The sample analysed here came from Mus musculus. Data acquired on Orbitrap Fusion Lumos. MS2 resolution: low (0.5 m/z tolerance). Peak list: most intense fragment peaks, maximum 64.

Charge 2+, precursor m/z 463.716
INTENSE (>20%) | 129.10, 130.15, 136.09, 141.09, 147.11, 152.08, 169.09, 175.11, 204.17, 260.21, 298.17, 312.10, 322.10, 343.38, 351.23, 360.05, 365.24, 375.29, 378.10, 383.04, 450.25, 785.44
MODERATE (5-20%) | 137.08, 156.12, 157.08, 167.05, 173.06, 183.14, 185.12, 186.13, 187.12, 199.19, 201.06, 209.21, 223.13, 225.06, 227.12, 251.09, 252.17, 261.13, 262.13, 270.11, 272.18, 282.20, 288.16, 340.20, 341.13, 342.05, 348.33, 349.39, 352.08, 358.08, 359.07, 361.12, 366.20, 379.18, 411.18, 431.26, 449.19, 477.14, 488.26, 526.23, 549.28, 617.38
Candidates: {"AS[Phospho]AELDIK": "99%"}
Modified residues: phosphorylation on S2
Formula: C36H64N9O17P
Theoretical neutral mass: 925.4158 Da
Intensity explained: 23%
Bond coverage: 5 of 7
Protein: Microtubule-associated protein 1B (Map1b, P14873)
Peak annotations: y1-H2O at 129.10, b2-H3PO4 at 141.09, y1 at 147.11, y2 at 260.21, a3 at 282.20, b4-H3PO4 at 341.13, y3 at 375.29, y4 at 488.26, y5 at 617.38